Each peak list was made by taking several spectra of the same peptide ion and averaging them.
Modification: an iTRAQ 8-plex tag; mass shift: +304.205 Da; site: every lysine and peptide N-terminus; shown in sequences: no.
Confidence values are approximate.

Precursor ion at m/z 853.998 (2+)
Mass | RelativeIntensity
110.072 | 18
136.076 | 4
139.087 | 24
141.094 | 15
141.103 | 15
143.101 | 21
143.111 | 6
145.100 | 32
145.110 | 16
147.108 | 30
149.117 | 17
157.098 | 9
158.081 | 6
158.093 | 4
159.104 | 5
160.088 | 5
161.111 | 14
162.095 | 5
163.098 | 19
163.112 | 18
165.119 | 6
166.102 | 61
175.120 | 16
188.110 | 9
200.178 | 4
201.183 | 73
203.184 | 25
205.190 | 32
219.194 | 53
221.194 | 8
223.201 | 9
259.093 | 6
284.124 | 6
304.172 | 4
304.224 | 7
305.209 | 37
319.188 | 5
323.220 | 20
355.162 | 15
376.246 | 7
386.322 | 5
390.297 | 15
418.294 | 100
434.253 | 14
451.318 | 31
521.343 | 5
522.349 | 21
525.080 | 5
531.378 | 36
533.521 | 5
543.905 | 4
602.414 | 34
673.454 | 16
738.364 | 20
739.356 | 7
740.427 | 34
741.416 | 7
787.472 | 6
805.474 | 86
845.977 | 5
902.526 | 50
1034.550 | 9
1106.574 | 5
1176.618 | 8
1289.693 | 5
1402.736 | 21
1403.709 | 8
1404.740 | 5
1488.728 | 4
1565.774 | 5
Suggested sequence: LLAAGGDPGEAK [confident]
Modified residues: only the fixed ones | Bonds covered: 7 of 11 | Order not fixed by the main ion series: G5-D7, P8-E10
Ions assigned: {"y1": 451.32, "y2": 522.35, "y5": 805.47, "y8": 1034.55, "y10": 1176.62, "y11": 1289.69, "b1": 418.29, "b2": 531.38, "b3": 602.41, "b4": 673.45, "b7": 902.53, "a1": 390.30, "int PGE": 284.12, "int PGEA": 355.16, "cleaved tag": 305.21}

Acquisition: Sample source (organism): Escherichia coli. The experiment used HCD for fragmentation.